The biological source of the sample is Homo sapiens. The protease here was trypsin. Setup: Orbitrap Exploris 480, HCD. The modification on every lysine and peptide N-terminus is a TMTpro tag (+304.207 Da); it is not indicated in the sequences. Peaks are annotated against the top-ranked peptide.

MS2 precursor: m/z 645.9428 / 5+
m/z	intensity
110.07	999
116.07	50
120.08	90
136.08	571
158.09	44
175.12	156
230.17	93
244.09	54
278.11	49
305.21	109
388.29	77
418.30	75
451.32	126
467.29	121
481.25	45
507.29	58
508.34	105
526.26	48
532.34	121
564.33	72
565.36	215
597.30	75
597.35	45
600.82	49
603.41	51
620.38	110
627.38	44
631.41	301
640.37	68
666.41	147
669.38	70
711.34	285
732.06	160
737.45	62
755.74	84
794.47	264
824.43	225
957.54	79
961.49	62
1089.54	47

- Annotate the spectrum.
  - y1, 175.12
- y4, 526.26
- y5, 597.30
- y6, 711.34
- y7, 824.43
- y8, 961.49
- y8^2+, 481.25
- y10, 1089.54
- b10^3+, 564.33
- b11^3+, 597.35
- b12^3+, 640.37
- b13^3+, 669.38
- b15^3+, 732.06
- b16^3+, 755.74
- y1-17, 158.09
- immonium H, 110.07
- immonium Y, 136.08
- tag ion, 305.21

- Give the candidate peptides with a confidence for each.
  NRPGSALEKEVESMGAHLNAYSTR
P(correct): 99%

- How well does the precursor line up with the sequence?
  Error in ppm: -2.5 (calculated m/z 645.9444).